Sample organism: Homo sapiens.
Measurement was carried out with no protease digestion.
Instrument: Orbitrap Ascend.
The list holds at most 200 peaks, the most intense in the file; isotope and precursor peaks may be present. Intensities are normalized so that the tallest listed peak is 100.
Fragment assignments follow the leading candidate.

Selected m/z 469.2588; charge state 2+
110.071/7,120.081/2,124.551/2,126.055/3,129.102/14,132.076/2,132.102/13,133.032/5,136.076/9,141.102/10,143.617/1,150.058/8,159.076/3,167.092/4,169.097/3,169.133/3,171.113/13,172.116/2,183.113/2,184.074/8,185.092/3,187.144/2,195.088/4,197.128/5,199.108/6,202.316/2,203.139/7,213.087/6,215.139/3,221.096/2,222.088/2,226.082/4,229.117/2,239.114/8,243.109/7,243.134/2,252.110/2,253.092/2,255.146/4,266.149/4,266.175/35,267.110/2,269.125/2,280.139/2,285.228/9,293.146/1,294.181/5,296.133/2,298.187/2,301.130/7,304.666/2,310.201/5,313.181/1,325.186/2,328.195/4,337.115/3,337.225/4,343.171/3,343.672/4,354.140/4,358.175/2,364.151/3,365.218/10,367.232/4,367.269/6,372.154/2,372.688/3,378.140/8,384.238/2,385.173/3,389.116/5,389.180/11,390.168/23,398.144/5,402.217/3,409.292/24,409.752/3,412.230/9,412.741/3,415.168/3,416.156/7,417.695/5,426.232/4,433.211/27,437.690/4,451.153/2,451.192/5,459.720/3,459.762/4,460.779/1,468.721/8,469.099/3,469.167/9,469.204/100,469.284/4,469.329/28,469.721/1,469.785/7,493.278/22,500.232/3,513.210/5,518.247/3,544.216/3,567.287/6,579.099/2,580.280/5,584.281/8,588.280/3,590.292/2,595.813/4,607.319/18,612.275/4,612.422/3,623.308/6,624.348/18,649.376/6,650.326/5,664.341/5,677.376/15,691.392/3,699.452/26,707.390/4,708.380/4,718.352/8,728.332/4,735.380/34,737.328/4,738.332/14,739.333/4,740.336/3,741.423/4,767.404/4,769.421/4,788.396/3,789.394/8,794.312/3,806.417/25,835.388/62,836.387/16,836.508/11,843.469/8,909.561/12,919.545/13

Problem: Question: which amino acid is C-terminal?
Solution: It is leucine or isoleucine (L/I).

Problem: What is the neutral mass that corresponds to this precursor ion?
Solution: Neutral mass = 2 × (m/z − 1.00728) = 936.503 Da.

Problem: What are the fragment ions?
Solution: y1 (132.102), y2 (203.139), y7 (769.421), b2 (169.097), b3 (266.149), b4 (365.218), b5 (493.278), b6 (607.319), b7 (735.380), b8 (806.417), b6-NH3 (590.292), b7-NH3 (718.352), b8-NH3 (789.394), a2 (141.102), a4 (337.225), internal-PPV (294.181), internal-PVQ (325.186), internal-PVQNQ (567.287), internal-PPVQNQ (664.341)

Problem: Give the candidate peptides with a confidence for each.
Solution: APPVQNQAL
Assignment confidence: secure
Competing matches: -

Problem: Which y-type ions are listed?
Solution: y1, y2 and y7.

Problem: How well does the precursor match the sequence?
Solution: The expected m/z is 469.2587, making the error +0.2 ppm.

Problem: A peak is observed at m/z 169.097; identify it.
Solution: At m/z 169.097: b2, corresponding to the first 2 residues (AP), charge 1+.

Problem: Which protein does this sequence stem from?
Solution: Testin (TES, Q9UGI8), residues 114 to 122.